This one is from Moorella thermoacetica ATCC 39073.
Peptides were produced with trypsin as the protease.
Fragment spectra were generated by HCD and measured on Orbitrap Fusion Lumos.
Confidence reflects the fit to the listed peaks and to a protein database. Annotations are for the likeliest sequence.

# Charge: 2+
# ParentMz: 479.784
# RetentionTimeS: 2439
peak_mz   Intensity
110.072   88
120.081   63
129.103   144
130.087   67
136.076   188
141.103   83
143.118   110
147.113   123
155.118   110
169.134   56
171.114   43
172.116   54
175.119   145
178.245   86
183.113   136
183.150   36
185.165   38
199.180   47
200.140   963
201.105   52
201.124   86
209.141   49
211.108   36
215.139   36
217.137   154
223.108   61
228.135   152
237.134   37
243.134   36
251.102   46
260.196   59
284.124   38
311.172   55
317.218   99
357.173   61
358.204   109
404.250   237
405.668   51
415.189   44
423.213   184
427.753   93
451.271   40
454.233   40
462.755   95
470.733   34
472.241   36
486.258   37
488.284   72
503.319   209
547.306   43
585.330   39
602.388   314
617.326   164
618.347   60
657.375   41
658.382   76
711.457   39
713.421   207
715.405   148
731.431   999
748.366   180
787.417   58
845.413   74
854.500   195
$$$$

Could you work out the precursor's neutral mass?
957.553 Da = 2 × (m/z − 1.00728).

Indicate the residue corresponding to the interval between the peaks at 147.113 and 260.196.
Taking the difference yields 113.083, in agreement with leucine or isoleucine (L/I), residue mass 113.084.

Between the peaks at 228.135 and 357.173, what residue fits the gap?
Taking the difference yields 129.038, in agreement with glutamate (E), residue mass 129.043.

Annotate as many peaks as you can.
[(129.103, "y1-H2O"), (130.087, "y1-NH3"), (143.118, "int. GL-CO"), (147.113, "y1"), (171.114, "int. GL"), (200.140, "a2"), (211.108, "b2-NH3"), (215.139, "int. IE-CO"), (228.135, "b2"), (243.134, "int. IE"), (260.196, "y2"), (317.218, "y3"), (357.173, "b3"), (404.250, "y4"), (503.319, "y5"), (602.388, "y6"), (713.421, "y7-H2O"), (731.431, "y7")]

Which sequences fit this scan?
NIEVVSGLK
Probability correct: 0.99
Another precursor seems to contribute: LPMEVVDR (2+, m/z 479.75): y1 175.119, y4 488.284, y5 617.326, y6 748.366, y7 845.413